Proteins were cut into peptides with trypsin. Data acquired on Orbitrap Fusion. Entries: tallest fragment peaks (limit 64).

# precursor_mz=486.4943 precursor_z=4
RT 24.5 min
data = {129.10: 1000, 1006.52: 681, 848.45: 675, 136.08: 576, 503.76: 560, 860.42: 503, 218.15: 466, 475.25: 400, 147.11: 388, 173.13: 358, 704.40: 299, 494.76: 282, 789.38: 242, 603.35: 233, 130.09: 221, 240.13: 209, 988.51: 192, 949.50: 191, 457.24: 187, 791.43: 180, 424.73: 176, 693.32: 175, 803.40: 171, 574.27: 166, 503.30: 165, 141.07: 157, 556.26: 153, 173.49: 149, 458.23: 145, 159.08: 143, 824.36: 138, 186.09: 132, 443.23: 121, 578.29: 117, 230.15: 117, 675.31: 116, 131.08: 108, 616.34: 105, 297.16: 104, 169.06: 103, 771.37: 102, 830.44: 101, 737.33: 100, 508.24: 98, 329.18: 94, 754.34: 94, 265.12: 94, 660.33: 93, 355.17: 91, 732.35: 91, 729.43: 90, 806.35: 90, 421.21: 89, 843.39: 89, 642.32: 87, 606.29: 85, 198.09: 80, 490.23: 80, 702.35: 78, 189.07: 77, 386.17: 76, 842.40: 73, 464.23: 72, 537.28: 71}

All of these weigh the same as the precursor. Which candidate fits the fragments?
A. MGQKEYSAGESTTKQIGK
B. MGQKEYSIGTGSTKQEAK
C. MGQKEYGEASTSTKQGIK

B

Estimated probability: 0.99
Labelled peaks: {"y1-H2O": 129.10, "y10": 1006.52, "y8": 848.45, "Y immonium": 136.08, "y10 2+": 503.76, "y2": 218.15, "y4": 475.25, "y1": 147.11, "y6": 704.40, "y10-H2O 2+": 494.76, "y5": 603.35, "y1-NH3": 130.09, "y10-H2O": 988.51, "y9": 949.50, "y13 3+": 457.24, "y7": 791.43, "y8 2+": 424.73, "b5": 574.27, "int. GT-H2O": 141.07, "b5-H2O": 556.26, "y4-NH3": 458.23, "int. GT": 159.08, "b7": 824.36, "int. GQ": 186.09, "int. GQKE": 443.23, "int. TK": 230.15, "int. GT-CO": 131.08, "y8-H2O": 830.44, "b6": 737.33, "int. KEYS": 508.24, "y3-H2O": 329.18, "b7-H2O": 806.35, "int. KEY": 421.21, "b2": 189.07}